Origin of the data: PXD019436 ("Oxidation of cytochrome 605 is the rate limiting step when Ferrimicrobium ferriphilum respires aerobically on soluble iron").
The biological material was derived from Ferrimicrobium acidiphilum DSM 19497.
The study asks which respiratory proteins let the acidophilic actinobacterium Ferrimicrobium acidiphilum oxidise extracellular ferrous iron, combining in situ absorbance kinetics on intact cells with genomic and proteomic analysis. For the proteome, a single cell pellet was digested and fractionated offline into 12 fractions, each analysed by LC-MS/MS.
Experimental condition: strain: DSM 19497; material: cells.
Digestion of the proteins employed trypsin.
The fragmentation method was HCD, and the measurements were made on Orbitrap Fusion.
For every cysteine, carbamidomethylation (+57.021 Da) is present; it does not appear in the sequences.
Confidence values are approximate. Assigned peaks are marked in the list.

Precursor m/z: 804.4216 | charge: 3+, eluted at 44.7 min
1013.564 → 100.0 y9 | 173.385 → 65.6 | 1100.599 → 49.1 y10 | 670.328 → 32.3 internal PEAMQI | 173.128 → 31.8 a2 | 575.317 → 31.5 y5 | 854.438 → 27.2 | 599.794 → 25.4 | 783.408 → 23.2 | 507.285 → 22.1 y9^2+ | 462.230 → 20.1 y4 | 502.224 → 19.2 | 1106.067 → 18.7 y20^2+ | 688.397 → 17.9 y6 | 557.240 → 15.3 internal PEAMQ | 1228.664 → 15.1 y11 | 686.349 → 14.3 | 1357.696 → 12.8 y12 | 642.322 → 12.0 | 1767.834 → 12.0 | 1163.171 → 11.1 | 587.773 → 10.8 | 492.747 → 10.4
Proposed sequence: TVPEAMQILAEQSPDLILTDAR, strong
PTMs: none
Formula: C104H175N27O36S
Theoretical neutral mass: 2410.2414 Da
Precursor mass error: +0.7 ppm
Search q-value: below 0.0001
Protein: Oxygen regulatory protein NreC (nreC2, A0A0D8FWN9)
Residues: 38-59
Organism: Ferrimicrobium acidiphilum
Residues whose order the peaks leave open: T1-V2, P3-A10, P14-L16, T19-R22